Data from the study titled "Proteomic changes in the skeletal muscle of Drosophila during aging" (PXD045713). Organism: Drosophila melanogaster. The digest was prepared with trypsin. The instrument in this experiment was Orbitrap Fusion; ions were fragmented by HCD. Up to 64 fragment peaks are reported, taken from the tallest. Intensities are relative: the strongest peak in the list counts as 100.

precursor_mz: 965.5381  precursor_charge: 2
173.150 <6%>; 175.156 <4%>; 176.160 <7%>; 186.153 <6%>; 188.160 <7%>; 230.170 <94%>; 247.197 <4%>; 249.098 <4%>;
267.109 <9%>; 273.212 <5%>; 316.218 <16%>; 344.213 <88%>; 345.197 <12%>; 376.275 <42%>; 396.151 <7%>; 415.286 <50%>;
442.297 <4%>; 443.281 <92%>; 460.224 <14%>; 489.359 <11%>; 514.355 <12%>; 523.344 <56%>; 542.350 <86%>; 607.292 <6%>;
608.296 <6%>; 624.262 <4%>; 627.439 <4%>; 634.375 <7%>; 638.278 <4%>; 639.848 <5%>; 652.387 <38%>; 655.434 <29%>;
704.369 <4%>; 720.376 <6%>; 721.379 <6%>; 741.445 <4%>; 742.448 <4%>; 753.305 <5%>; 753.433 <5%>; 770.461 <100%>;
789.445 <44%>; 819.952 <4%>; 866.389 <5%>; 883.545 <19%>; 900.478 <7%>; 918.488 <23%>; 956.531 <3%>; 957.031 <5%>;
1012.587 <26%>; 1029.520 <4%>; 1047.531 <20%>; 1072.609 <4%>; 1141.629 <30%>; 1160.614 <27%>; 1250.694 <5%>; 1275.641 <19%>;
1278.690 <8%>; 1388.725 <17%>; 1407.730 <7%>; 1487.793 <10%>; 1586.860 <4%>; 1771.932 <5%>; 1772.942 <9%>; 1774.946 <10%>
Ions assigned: 230.17 whole tag, 249.10 internal-EH-18, 267.11 internal-EH, 316.22 a1, 344.21 b1, 376.28 y1, 396.15 internal-EEH, 415.29 a2, 443.28 b2, 514.36 a3, 523.34 y2, 542.35 b3, 627.44 a4, 634.38 y3-18, 639.85 b9^2, 652.39 y3, 655.43 b4, 704.37 b10^2, 753.43 b5-17, 770.46 b5, 789.45 y4, 883.55 b6, 900.48 y5-18, 918.49 y5, 956.53 parent-18^2, 957.03 parent-17^2, 1012.59 b7, 1029.52 y6-18, 1047.53 y6, 1141.63 b8, 1160.61 y7, 1250.69 a9, 1275.64 y8, 1278.69 b9, 1388.73 y9, 1407.73 b10, 1487.79 y10, 1586.86 y11
Possible sequences:
#1 [TMT6plex]-NVVIDIEEHEFK[TMT6plex] | confident, 99%
Chemical formula: C82[13C]8H142N18[15N]2O26; Theoretical neutral mass: 1929.0613 Da; Precursor mass error: +0.2 ppm; Explained intensity: 86%; Bond coverage: 11 of 11; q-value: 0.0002; Source protein: Stretchin-Mlck, isoform U (Strn-Mlck, A0A0B4KG35); Position in protein: 1514-1525; Protein's organism: Drosophila melanogaster; Measured neutral mass: 1929.062 Da; Order not shown by the fragments: none